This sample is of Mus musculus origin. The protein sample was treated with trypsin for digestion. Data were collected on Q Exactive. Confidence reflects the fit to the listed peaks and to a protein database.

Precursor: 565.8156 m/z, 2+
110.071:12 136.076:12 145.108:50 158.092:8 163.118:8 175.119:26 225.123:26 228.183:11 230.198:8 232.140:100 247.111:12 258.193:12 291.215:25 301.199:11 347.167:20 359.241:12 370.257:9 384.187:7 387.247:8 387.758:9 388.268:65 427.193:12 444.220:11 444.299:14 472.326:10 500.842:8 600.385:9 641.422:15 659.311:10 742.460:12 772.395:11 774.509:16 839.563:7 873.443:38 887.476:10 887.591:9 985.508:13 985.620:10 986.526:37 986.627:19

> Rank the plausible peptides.
1) (itraq4)-ITLQSPN(deam)GR	99%

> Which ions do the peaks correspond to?
175.119: y1, 232.140: y2, 347.167: y3, 444.220: y4, 659.311: y6, 772.395: y7, 873.443: y8, 258.193: b1, 359.241: b2, 472.326: b3, 600.385: b4, 158.092: y1-NH3, 427.193: y4-NH3, 230.198: a1, 145.108: intact tag

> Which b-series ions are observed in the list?
b1, b2, b3 and b4.

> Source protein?
Fascin-3 (Fscn3, Q9QXW4), residues 348 to 356.

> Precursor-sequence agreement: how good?
Since the calculated m/z is 565.8179, the error works out to -4.1 ppm.